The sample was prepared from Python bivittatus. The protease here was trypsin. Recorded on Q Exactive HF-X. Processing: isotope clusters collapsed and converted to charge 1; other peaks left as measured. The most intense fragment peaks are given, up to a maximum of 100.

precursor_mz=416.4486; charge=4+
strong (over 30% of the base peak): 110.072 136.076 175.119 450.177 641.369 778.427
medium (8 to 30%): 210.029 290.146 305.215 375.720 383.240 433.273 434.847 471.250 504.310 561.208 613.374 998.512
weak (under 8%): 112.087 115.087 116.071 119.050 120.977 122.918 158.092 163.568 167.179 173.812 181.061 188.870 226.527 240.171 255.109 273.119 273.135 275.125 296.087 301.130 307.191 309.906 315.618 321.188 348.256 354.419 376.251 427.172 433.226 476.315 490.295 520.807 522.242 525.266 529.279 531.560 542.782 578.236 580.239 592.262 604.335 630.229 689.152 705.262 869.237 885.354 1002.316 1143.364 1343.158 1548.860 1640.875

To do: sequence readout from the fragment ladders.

Precursor m/z = 416.4486, charge = 4+, neutral mass = 1661.765 Da.

y ions in order from the C-terminus, measured from water plus a proton (19.018):
y1 175.119: +156.101 = R
y2 290.146: +115.027 = D
y3 450.177: +160.031 = C(+57.02)
y4 578.236: +128.059 = Q
y? 885.354: +307.118 = a gap (could be C(+57.02) + F, in either order)
From the last y ion to the whole peptide (MH+): 777.42 = a stretch of undetermined residues

Starting from a proton (1.007), the b series reads from the N-terminus:
b1 376.251: +375.244 = A with the terminal +304.21
b2 433.273: +57.022 = G
b3 504.310: +71.037 = A
b4 641.369: +137.059 = H
b5 778.427: +137.058 = H
b7 998.512: +220.085 = a gap (could be G + Y, in either order)

Between the cleavages of b 998.512 and y 578.236, by the precursor mass: 87.03 = S

These steps get as far as (tmtpro)-AGAHH[220.085]SQC(cam)DR, leaving the gaps open.

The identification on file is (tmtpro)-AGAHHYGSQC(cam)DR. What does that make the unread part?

220.085: YG, 220.085 by calculation
Calculated mass 1661.765 Da; observed 1661.765 Da.

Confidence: high, 99%
Annotation:
175.119: y1
290.146: y2
450.177: y3
578.236: y4
885.354: y7
580.239: y9++
376.251: b1
433.273: b2
504.310: b3
641.369: b4
321.188: b4++
778.427: b5
471.250: b6++
998.512: b7
158.092: y1-NH3
273.119: y2-NH3
561.208: y4-NH3
705.262: y6-NH3
348.256: a1
476.315: a3
613.374: a4
273.135: int HY-CO
275.125: int HH
301.130: int HY
110.072: immonium H
112.087: immonium R-NH3
136.076: immonium Y
305.215: tag ion